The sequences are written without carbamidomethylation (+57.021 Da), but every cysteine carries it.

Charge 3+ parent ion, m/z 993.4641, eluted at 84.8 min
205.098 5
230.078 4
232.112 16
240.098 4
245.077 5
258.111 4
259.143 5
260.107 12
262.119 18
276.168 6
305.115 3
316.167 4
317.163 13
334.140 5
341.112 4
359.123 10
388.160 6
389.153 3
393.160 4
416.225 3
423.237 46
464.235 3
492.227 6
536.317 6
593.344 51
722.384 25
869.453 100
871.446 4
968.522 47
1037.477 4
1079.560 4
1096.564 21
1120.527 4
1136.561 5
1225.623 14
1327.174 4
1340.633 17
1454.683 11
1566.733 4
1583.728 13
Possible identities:
#1 GFGMVINNGFVCVENDEQVFEGIFTR, 99%
Mods: only the fixed ones
Formula: C132H196N34O41S2
Theoretical neutral mass: 2977.3739 Da
Precursor mass error: -1.1 ppm
Precursor neutral mass: 2977.370 Da
Annotation: 205.098 is b2 | 230.078 is ND internal | 232.112 is VC-CO internal | 240.098 is EQ-H2O internal | 245.077 is DE internal | 258.111 is EQ internal | 259.143 is y2-NH3 | 260.107 is VC internal | 262.119 is b3 | 276.168 is y2 | 334.140 is FEG internal | 341.112 is END-H2O internal | 359.123 is END internal | 393.160 is b4 | 423.237 is y3 | 464.235 is a5 | 492.227 is b5 | 536.317 is y4 | 593.344 is y5 | 722.384 is y6 | 869.453 is y7 | 968.522 is y8 | 1037.477 is b10 | 1079.560 is y9-NH3 | 1136.561 is b11 | 1225.623 is y10 | 1340.633 is y11 | 1454.683 is y12 | 1583.728 is y13

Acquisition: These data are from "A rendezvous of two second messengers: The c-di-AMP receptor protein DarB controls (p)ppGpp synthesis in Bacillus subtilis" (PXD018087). The sample analysed here came from Bacillus subtilis subsp. subtilis str. 168. Experimental condition: strain: 168; material: affinity pull-down eluate; extract: SDS-PAGE gel band, in-gel trypsin digest. Digested with trypsin. Fragmentation was carried out by HCD.